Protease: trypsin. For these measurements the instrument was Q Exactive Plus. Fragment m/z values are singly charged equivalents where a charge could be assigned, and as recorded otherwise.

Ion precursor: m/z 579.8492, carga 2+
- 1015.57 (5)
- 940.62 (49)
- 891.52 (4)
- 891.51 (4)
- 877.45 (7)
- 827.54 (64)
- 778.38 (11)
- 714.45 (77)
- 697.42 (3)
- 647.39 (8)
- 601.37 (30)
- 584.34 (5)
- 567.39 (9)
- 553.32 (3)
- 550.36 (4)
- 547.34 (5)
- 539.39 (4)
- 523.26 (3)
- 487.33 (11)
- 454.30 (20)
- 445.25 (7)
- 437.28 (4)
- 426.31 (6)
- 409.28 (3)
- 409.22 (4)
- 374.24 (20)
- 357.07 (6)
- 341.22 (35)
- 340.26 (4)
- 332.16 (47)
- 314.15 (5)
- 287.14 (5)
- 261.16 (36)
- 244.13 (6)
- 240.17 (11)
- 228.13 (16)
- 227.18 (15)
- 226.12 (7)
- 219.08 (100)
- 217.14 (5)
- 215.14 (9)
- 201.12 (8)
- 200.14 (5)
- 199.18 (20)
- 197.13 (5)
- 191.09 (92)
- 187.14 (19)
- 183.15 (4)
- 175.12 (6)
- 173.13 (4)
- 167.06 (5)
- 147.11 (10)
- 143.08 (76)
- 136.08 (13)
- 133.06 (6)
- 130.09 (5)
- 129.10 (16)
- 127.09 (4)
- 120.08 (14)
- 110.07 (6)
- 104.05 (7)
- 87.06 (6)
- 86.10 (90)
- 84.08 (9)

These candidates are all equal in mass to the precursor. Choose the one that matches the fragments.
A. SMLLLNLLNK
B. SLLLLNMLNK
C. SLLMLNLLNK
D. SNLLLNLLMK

SMLLLNLLNK, labeled A. b and y ions that find a matching peak: 11 for A, 4 for B, 8 for C and 1 for D.

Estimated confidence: confident, 99%
Labelled peaks: 84.08 (Imm-K-NH3) | 86.10 (Imm-L/I) | 87.06 (Imm-N) | 104.05 (Imm-M) | 129.10 (y1-H2O) | 130.09 (y1-NH3) | 147.11 (y1) | 191.09 (a2) | 199.18 (LL-CO internal) | 200.14 (LN-CO internal) | 219.08 (b2) | 227.18 (LL internal) | 228.13 (LN internal) | 244.13 (y2-NH3) | 261.16 (y2) | 314.15 (b3-H2O) | 332.16 (b3) | 340.26 (LLL internal) | 341.22 (LLN internal) | 374.24 (y3) | 445.25 (b4) | 454.30 (LLLN internal) | 487.33 (y4) | 584.34 (y5-NH3) | 601.37 (y5) | 697.42 (y6-NH3) | 714.45 (y6) | 827.54 (y7) | 940.62 (y8)